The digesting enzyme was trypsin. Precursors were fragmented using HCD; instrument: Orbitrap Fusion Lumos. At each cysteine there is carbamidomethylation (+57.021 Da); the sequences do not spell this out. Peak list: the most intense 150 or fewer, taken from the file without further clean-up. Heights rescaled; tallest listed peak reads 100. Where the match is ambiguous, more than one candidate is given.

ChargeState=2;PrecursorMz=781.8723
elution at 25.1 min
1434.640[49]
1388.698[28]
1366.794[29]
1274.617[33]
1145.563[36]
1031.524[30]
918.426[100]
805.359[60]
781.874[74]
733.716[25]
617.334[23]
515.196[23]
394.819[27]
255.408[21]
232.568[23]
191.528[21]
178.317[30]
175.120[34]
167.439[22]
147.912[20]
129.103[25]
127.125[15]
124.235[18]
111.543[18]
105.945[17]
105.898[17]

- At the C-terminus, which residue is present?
  Arginine, R.

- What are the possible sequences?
  KCENIIEQNSGDR (confidence 0.99)

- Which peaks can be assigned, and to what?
  y1 (175.120), y7 (805.359), y8 (918.426), y9 (1031.524), y10 (1145.563), y11 (1274.617), y12 (1434.640), b4-NH3 (515.196), precursor++ (781.874)